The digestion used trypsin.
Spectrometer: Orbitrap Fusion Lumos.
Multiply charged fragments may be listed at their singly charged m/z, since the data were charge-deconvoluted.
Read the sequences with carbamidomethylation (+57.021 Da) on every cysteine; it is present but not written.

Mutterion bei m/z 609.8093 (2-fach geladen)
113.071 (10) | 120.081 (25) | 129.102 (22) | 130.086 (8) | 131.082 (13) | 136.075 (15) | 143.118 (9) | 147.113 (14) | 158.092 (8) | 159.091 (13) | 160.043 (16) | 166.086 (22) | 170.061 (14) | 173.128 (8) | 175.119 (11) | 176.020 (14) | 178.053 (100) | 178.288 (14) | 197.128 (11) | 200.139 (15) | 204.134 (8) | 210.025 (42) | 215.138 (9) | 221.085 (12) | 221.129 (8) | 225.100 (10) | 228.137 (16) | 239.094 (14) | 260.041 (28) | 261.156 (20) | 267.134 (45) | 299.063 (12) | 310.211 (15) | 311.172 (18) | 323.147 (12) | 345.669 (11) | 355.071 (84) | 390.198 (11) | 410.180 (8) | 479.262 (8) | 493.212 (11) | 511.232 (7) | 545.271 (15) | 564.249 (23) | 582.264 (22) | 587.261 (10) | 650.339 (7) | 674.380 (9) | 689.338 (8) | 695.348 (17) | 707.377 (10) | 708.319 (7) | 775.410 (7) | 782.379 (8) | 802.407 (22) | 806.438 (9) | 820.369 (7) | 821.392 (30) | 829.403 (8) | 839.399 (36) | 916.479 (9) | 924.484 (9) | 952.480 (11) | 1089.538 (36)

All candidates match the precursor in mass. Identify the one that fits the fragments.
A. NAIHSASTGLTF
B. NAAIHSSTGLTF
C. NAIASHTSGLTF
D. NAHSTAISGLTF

D; NAHSTAISGLTF. Matched b and y ions: 5 for A, 5 for B, 6 for C and 10 for D.

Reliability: high
Fragment matches: 120.081 is imm F | 158.092 is a2 | 166.086 is y1 | 267.134 is y2 | 323.147 is b3 | 410.180 is b4 | 493.212 is b5-18 | 511.232 is b5 | 564.249 is b6-18 | 582.264 is b6 | 695.348 is b7 | 782.379 is b8 | 821.392 is b9-18 | 839.399 is b9 | 952.480 is b10